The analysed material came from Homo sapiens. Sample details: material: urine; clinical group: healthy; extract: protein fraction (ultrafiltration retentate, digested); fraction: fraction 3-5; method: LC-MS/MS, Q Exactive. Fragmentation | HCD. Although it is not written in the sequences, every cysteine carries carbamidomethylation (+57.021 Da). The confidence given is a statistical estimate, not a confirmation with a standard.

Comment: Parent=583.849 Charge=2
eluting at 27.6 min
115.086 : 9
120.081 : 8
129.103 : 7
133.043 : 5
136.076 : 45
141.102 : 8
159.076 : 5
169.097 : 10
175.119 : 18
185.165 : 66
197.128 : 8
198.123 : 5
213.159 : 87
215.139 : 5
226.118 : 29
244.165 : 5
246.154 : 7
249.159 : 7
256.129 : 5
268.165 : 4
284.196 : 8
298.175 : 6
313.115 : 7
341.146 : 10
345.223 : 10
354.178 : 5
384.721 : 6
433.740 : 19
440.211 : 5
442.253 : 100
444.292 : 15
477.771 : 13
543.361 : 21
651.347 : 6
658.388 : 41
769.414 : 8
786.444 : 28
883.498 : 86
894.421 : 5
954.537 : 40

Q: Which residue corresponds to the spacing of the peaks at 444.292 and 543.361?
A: The gap is 99.069, which matches valine (V), residue mass 99.068.

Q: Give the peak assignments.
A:
175.119 y1 +R
246.154 y2 +A
345.223 y3 +V
444.292 y4 +V
543.361 y5 +V
658.388 y6 +D
786.444 y7 +Q
883.498 y8 +P
442.253 y8(2+)
954.537 y9 +A
477.771 y9(2+)
213.159 b2 +VL
284.196 b3 +A
769.414 y7-NH3
384.721 y7-H2O(2+)
433.740 y8-NH3(2+)
185.165 a2
141.102 int AP-CO
169.097 int AP
198.123 int PQ-CO
226.118 int PQ
341.146 int PQD
440.211 int PQDV

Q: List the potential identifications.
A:
1) VLAPQDVVVAR, probability 99%